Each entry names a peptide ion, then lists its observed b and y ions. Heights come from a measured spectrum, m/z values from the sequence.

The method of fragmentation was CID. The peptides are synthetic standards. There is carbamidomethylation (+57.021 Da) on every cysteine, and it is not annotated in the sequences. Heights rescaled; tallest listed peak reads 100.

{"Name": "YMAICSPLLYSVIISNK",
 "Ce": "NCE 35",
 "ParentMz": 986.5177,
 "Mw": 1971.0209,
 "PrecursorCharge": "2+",
 "peakList": {"295.11": [3, "b2"],"348.19": [4, "y3"],"366.15": [8, "b3"],"461.27": [10, "y4"],"462.26": [2, "y8++"],"479.23": [4, "b4"],"574.36": [8, "y5"],"575.35": [2, "y10++"],"639.26": [5, "b5"],"673.42": [3, "y6"],"726.29": [11, "b6"],"747.41": [4, "y13++"],"760.46": [18, "y7"],"803.95": [11, "y14++"],"823.35": [2, "b7"],"839.47": [10, "y15++"],"904.99": [2, "y16++"],"923.52": [32, "y8"],"936.43": [10, "b8"],"1036.60": [12, "y9"],"1049.52": [13, "b9"],"1149.69": [2, "y10"],"1212.58": [8, "b10"],"1246.74": [100, "y11"],"1299.61": [2, "b11"],"1333.77": [39, "y12"],"1398.68": [7, "b12"],"1493.80": [56, "y13"],"1511.76": [10, "b13"],"1606.89": [5, "y14"],"1624.85": [6, "b14"],"1677.92": [4, "y15"],"1808.96": [1, "y16"]}}

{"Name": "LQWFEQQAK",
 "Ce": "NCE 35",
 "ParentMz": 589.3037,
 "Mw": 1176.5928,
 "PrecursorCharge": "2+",
 "peakList": {"218.15": [1, "y2"],"242.15": [30, "b2"],"346.21": [2, "y3"],"428.23": [11, "b3"],"468.73": [5, "y7++"],"474.27": [6, "y4"],"532.76": [6, "y8++"],"575.30": [4, "b4"],"603.31": [11, "y5"],"704.34": [4, "b5"],"750.38": [29, "y6"],"832.40": [2, "b6"],"936.46": [100, "y7"],"960.46": [2, "b7"],"1031.49": [4, "b8"]}}

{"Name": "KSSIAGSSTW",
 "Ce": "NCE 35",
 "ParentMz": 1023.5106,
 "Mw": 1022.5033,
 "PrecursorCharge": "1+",
 "peakList": {"303.17": [2, "b3"],"306.14": [5, "y2"],"393.18": [3, "y3"],"416.25": [16, "b4"],"480.21": [3, "y4"],"487.29": [26, "b5"],"537.23": [14, "y5"],"544.31": [20, "b6"],"608.27": [34, "y6"],"631.34": [55, "b7"],"718.37": [41, "b8"],"721.35": [20, "y7"],"808.38": [9, "y8"],"819.42": [100, "b9"],"895.42": [17, "y9"]}}